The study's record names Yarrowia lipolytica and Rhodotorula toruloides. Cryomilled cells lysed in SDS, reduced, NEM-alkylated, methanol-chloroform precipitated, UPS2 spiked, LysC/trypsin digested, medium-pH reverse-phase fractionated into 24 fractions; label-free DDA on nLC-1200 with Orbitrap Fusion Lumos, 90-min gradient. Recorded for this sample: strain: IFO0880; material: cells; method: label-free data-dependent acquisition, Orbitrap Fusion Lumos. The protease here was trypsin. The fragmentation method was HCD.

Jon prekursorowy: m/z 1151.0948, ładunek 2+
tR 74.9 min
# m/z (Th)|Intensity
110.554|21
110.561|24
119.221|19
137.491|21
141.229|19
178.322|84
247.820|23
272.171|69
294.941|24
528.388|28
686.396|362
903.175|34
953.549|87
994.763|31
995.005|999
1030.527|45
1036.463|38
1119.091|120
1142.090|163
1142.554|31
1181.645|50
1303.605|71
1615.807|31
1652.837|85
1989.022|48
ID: QLAPPAAGGGGGWGGNPAVPAFVPR
ID confidence: 0.90
Runners-up: none in contention
Elemental formula: C105H157N31O28
Error: -2.8 ppm
Backbone bonds with an ion: 7 of 24
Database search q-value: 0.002
Source protein: RNA helicase (FGENESH: predicted gene_2.381, A0A0K3CDW2)
Taxon: Rhodotorula toruloides
Measured neutral mass: 2300.175 Da
Cleavage: one end was not made by the enzyme
Order not shown by the fragments: Q1-L2, P4-A7, G8-W13, G14-N16, P17-V19, P20-V23, P24-R25
Marked peaks: 272.171 is y2+; 686.396 is y6+; 953.549 is y9+; 995.005 is y22++; 1030.527 is y23++; 1142.090 is prec-H2O++; 1181.645 is y12+; 1615.807 is b19+; 1652.837 is y18+; 1989.022 is y22+